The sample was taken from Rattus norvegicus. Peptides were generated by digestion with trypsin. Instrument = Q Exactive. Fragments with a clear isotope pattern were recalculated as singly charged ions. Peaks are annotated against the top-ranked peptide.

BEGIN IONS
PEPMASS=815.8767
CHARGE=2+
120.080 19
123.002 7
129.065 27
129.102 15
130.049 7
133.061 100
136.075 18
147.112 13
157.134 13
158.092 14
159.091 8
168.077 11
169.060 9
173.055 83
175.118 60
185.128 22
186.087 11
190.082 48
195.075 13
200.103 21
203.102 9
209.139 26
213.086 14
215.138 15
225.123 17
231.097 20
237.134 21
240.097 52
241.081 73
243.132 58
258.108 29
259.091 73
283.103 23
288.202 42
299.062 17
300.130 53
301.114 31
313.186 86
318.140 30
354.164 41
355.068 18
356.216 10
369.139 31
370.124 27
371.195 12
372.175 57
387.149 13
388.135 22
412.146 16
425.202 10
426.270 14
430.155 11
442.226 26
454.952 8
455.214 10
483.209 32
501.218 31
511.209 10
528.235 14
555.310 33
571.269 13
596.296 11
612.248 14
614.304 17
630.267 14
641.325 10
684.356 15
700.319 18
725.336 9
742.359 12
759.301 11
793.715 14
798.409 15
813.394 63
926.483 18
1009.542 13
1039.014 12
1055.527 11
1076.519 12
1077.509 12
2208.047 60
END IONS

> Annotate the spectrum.
133.061 = y1 +N, 190.082 = y2 +G, 318.140 = y3 +Q, 185.128 = b2 +IA, 313.186 = b3 +Q, 426.270 = b4 +L, 555.310 = b5 +E, 684.356 = b6 +E, 813.394 = b7 +E, 926.483 = b8 +L, 1055.527 = b9 +E, 173.055 = y2-NH3, 300.130 = y3-H2O, 301.114 = y3-NH3, 430.155 = y4-NH3, 157.134 = a2, 354.164 = internal LEE-H2O, 369.139 = internal EEQ-H2O, 370.124 = internal EEE-H2O, 371.195 = internal QLE, 372.175 = internal LEE, 387.149 = internal EEQ, 388.135 = internal EEE, 442.226 = internal AQLE, 501.218 = internal LEEE

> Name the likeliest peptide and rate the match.
IAQLEEELEEEQGN 99%

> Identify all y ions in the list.
y1, y2 and y3.

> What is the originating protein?
Myosin-11 (Fragments) (Myh11, Q63862), residues 1093 to 1106; it is shared, with other genes numbering 1.